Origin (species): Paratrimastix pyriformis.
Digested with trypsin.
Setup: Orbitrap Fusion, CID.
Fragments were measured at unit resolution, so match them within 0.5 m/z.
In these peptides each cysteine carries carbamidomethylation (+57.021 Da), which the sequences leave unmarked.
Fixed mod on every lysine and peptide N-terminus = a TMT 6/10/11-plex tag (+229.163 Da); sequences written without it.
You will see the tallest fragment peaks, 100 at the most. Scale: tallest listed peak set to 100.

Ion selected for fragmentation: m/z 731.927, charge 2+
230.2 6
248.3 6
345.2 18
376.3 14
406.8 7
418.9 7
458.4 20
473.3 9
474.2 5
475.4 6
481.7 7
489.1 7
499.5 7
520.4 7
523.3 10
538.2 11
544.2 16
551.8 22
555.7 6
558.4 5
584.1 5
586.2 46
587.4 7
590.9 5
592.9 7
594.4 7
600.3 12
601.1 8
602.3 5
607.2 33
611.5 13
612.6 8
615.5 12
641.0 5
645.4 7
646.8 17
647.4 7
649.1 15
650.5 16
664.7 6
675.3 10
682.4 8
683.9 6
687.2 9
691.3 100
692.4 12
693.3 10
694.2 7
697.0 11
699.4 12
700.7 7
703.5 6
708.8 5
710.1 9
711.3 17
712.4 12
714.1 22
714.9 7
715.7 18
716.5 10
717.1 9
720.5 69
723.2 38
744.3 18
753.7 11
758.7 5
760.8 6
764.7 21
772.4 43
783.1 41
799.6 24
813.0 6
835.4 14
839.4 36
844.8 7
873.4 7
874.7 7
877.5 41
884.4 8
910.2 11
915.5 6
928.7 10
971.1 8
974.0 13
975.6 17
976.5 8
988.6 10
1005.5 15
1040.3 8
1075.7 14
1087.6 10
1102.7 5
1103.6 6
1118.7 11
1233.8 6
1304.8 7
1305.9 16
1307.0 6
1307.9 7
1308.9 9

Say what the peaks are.
376.3 (y1 +K), 523.3 (y2 +F), 594.4 (y3 +A), 691.3 (y4 +P), 877.5 (y5 +W), 1005.5 (y6 +Q), 1118.7 (y7 +L), 345.2 (b1 +D), 458.4 (b2 +L), 586.2 (b3 +Q), 772.4 (b4 +W), 1087.6 (b7 +PAF), 988.6 (y6-NH3), 558.4 (a3), 723.2 (parent-H2O++), 587.4 (b3 M+1), 692.4 (y4 M+1)

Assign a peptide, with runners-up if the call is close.
DLQWPAFK 99%